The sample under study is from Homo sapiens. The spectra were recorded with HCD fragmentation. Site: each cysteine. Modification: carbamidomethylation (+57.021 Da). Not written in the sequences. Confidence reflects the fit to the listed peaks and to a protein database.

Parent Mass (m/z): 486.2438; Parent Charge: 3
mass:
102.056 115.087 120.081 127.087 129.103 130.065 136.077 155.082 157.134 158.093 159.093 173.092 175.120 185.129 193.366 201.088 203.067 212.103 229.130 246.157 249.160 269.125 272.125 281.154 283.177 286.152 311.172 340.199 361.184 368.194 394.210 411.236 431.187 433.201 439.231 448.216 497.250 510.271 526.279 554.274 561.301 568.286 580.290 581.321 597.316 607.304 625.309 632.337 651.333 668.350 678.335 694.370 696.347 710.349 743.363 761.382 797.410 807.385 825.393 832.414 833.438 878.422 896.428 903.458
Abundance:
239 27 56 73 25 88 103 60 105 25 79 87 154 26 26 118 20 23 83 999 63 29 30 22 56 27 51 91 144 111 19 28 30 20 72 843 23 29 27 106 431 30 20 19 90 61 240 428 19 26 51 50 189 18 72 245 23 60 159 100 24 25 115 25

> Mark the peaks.
246.16 y2; 448.22 y4; 561.30 y5; 632.34 y6; 761.38 y7; 625.31 b7; 102.06 immonium E; 696.35 b8; 825.39 b9; 175.12 y1; 361.18 y3; 201.09 int(AE); 896.43 b10; 368.19 b5; 554.27 b6; 157.13 int(AI-28); 832.41 y8; 340.20 a5; 597.32 a7; 173.09 int(AE-28); 229.13 y2-17; 159.09 immonium W; 127.09 a2; 743.36 y7-18; 607.30 b7-18; 807.39 b9-18; 155.08 b2; 311.17 int(PGGV); 678.34 b8-18; 431.19 y4-17; 272.13 int(AAE); 568.29 int(PGGVWA); 269.13 b4; 526.28 a6; 185.13 int(AI); 668.35 a8; 878.42 b10-18; 903.46 y9; 158.09 y1-17; 497.25 int(PGGVW); 212.10 b3; 281.15 y5^2; 203.07 int(SD)

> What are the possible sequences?
GPGGVWAAEAISDAR - very high, 99%

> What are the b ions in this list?
b2, b3, b4, b5, b6, b7, b8, b9 and b10.

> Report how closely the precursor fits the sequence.
Theoretical m/z 486.2442; mass error -0.7 ppm.

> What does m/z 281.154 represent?
m/z 281.154 is identified as y5^2, representing the last 5 residues (ISDAR), charge 2+.

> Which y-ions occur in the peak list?
y1, y2, y3, y4, y5, y6, y7, y8 and y9.